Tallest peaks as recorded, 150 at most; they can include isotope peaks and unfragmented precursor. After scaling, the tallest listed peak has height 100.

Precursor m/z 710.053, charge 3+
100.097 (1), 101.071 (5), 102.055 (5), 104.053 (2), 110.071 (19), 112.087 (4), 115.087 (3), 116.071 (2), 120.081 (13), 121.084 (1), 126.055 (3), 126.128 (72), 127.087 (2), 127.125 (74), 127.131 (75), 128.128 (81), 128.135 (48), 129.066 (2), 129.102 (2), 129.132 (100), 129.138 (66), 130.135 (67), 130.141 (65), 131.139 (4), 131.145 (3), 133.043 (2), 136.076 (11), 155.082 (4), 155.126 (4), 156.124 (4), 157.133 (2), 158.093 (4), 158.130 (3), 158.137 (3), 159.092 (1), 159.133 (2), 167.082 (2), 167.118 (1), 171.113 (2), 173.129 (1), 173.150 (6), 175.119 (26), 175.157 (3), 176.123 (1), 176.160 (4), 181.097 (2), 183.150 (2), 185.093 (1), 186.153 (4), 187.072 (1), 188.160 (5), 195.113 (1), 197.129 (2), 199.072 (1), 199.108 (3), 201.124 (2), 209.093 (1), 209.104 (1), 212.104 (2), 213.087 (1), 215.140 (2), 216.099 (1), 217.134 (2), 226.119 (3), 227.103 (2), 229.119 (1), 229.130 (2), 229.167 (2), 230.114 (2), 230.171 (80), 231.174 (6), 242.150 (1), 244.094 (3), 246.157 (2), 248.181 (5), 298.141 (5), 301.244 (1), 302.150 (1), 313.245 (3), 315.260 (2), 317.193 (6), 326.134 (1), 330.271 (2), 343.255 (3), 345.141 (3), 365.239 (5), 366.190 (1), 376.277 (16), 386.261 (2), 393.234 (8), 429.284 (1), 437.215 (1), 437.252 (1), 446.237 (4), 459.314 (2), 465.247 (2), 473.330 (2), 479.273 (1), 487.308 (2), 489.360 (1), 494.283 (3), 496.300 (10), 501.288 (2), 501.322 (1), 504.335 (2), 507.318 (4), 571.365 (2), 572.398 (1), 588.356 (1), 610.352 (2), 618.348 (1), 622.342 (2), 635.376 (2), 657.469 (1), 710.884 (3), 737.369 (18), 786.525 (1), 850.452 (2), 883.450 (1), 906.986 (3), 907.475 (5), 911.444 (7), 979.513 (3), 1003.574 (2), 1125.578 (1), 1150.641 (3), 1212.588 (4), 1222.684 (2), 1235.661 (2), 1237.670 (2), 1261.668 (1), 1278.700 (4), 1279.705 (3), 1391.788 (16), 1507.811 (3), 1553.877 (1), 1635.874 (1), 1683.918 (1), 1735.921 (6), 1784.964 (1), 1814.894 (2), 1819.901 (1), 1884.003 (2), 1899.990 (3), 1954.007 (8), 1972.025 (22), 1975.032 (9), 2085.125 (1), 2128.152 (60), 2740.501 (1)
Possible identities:
1) [TMT6plex]-YTQDLGAFAK[TMT6plex]EEAAR, very strong
Formula: C89[13C]8H152N22[15N]2O29
Cleavages seen: 13 of 14
Protein: Chloride channel protein 2 (CLCN2, P51788)
Position in protein: 26-40
Protein's organism: Homo sapiens
Observed mass: 2127.137 Da
Ion assignments:
  175.119 y1
  246.157 y2
  317.193 y3
  446.237 y4
  1003.574 y7
  1150.641 y8
  1278.700 y10
  1391.788 y11
  1735.921 y14
  393.234 b1
  494.283 b2
  622.342 b3
  737.369 b4
  850.452 b5
  907.475 b6
  1125.578 b8
  1553.877 b10
  158.093 y1-NH3
  229.130 y2-NH3
  1261.668 y10-NH3
  365.239 a1
  2128.152 precursor
  242.150 internal LGA
  345.141 internal TQD
  101.071 imm Q
  102.055 imm E
  112.087 imm R-NH3
  120.081 imm F
  136.076 imm Y
  230.171 whole tag
  126.128 reporter
  127.125 reporter
  127.131 reporter
  128.128 reporter
  128.135 reporter
  129.132 reporter
  129.138 reporter
  130.135 reporter
  130.141 reporter
  131.139 reporter
  131.145 reporter
  121.084 imm F 13C
  176.123 y1 13C
  231.174 whole tag 13C
  1279.705 y10 13C

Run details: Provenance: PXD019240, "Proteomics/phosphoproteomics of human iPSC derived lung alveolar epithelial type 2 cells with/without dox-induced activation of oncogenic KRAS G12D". The sample originates from Homo sapiens. Conditions of this sample: strain: iPSC line with NKX2-1 GFP and SFTPC tdTomato reporters; material: iPSC-derived alveolar epithelial type 2 cells; genotype: doxycycline-inducible KRAS G12D in AAVS1; extract: whole proteome; tmt mix: doxycycline vs vehicle. Cleavage enzyme: trypsin. The instrument in this experiment was Q Exactive HF-X. Charge deconvolution was applied to those fragments whose charge was readable.